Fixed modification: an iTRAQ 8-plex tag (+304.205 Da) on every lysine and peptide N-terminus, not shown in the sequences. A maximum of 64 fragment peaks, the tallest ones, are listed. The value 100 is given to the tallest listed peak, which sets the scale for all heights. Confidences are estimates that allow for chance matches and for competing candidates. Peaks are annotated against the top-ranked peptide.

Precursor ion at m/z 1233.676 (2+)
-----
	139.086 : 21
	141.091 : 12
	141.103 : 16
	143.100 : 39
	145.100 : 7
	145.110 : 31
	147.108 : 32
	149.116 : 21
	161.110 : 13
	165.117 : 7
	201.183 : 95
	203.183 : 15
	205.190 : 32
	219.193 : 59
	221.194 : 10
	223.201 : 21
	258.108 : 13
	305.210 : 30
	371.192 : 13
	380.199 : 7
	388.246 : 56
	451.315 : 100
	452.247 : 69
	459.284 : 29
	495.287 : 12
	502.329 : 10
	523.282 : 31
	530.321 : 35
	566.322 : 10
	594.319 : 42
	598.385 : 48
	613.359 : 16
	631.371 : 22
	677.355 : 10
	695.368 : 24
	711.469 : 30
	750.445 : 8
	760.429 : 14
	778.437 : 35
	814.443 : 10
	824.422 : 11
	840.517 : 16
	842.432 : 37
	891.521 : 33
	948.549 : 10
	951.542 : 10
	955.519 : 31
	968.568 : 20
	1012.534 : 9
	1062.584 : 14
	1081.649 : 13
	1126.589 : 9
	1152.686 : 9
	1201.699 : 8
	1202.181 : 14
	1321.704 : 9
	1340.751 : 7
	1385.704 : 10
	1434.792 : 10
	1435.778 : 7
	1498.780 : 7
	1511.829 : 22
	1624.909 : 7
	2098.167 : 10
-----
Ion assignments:
451.315,y1 +K
598.385,y2 +F
711.469,y3 +L
840.517,y4 +E
968.568,y5 +Q
1081.649,y6 +I
1152.686,y7 +A
1340.751,y9 +ST
1511.829,y11 +GN
1624.909,y12 +I
452.247,b1 +M(+15.99)
523.282,b2 +A
594.319,b3 +A
695.368,b4 +T
842.432,b5 +F
955.519,b6 +I
1012.534,b7 +G
1126.589,b8 +N
1385.704,b11 +STA
1498.780,b12 +I
951.542,y5-NH3
459.284,b2-CH4SO
530.321,b3-CH4SO
631.371,b4-CH4SO
677.355,b4-H2O
778.437,b5-CH4SO
824.422,b5-H2O
891.521,b6-CH4SO
1062.584,b8-CH4SO
1321.704,b11-CH4SO
495.287,a2
566.322,a3
814.443,a5
258.108,internal-QE
371.192,internal-IQE
305.210,tag ion
Top candidate: M(+15.99)AATFIGNSTAIQELFK (high, 99%)
PTMs: oxidation on M1
Chemical formula: C97[13C]14H180N26[15N]2O32S
Monoisotopic mass: 2465.3450 Da
Bonds covered: 15 of 16

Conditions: The sample derives from Acanthochromis polyacanthus. Experimental condition: material: whole brain; time: juvenile, 5 weeks old; extract: protein, tryptic peptides, SCX fractionated; mixed channels: control and elevated CO2 (short-term, long-term, inter-generational) for sensitive and tolerant parental phenotypes. Protease: trypsin. The experiment used Q Exactive HF as its mass spectrometer.